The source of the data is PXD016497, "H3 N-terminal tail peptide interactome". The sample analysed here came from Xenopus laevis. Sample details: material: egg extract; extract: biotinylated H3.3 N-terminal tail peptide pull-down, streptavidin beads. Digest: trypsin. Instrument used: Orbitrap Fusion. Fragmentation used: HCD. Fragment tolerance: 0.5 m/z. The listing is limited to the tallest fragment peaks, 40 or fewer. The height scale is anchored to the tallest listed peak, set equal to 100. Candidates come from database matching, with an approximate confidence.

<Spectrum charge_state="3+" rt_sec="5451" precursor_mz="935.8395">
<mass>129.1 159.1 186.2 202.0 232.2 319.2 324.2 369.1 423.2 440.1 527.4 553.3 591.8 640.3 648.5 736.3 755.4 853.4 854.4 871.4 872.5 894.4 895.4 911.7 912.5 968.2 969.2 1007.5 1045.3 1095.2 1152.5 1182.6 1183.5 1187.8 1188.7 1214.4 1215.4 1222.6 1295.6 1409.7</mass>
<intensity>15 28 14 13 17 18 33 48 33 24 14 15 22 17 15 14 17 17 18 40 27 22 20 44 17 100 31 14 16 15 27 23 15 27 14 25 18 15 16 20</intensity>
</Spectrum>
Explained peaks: 232.2 (y2), 319.2 (y3), 871.4 (y9), 324.2 (b3), 423.2 (b4), 527.4 (b12(2+)), 1182.6 (b13), 591.8 (b13(2+)), 1295.6 (b14), 648.5 (b14(2+)), 911.7 (b19(2+)), 968.2 (b20(2+)), 1045.3 (b22(2+)), 1152.5 (b24(2+)), 1187.8 (b25(2+)), 854.4 (y9-NH3), 1007.5 (b21-H2O(2+)), 159.1 (a2), 872.5 (y9 isotope), 1183.5 (b13 isotope)
Interpretation: VSHVSTGGGASLELLEGKVLPGVDALSNV
Match confidence: 0.90
Mods: none; Theoretical neutral mass: 2804.4920 Da; Precursor error: +1.7 ppm; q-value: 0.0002; Residues whose order the peaks leave open: V1-H3, S5-L12, L15-V19, P21-G22, V23-D24, N28-V29